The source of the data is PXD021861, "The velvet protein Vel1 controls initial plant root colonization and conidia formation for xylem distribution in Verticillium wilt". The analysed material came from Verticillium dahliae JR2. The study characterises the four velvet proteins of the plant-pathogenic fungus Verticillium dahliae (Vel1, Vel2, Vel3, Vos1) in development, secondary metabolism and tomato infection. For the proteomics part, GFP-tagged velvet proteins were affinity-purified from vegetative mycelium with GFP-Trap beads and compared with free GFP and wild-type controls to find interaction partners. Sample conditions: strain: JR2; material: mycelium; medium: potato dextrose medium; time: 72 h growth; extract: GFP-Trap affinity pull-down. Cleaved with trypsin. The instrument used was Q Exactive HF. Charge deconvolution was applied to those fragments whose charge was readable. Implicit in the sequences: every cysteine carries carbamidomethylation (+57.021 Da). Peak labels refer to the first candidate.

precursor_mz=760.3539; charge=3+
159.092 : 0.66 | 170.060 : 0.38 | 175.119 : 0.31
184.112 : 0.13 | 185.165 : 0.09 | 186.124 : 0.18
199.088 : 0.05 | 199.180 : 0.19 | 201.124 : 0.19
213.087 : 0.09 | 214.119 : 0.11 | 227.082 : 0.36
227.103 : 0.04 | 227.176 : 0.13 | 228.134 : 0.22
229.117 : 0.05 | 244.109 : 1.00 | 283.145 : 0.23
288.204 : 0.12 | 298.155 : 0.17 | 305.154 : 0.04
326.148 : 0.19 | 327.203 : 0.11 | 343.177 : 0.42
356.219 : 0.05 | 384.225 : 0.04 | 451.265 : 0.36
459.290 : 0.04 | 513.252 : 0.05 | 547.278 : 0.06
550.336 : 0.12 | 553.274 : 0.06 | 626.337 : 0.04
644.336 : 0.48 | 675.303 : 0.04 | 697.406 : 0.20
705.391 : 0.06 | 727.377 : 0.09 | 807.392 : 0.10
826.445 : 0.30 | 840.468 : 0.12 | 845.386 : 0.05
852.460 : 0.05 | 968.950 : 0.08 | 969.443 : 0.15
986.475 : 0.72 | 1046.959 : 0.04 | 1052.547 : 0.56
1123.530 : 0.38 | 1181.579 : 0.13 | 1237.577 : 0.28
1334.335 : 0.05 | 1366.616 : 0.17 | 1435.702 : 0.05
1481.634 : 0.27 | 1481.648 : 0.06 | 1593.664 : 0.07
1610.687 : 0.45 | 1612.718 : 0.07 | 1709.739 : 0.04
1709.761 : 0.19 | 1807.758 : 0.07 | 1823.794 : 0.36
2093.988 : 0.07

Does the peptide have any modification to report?
No, nothing to report.

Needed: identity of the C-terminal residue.
Arginine [R].

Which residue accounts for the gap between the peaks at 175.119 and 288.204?
With a residue mass of 113.084, leucine or isoleucine (L/I) matches the gap of 113.085.

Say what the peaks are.
175.119 y1 +R | 288.204 y2 +L | 451.265 y3 +Y | 550.336 y4 +V | 697.406 y5 +F | 826.445 y6 +E | 986.475 y7 +C | 1123.530 y8 +H | 1237.577 y9 +N | 1366.616 y10 +E | 1481.648 y11 +D | 1610.687 y12 +E | 1709.761 y13 +V | 1823.794 y14 +N | 968.950 y15++ +I | 244.109 b2 +WG | 343.177 b3 +V | 969.443 y7-NH3 | 675.303 y10-NH3++ | 1593.664 y12-NH3 | 553.274 b5-NH3 | 186.124 NV-CO internal | 201.124 VE-CO internal | 214.119 NV internal | 228.134 IN internal | 229.117 VE internal | 327.203 VIN internal | 384.225 GVIN internal | 159.092 imm(W)

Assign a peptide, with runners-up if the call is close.
WGVINVEDENHCEFVYLR (99%)

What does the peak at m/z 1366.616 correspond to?
Peak at m/z 1366.616, assigned y10: the last 10 residues (ENHCEFVYLR), charge 1+.

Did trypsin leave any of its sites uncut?
None present.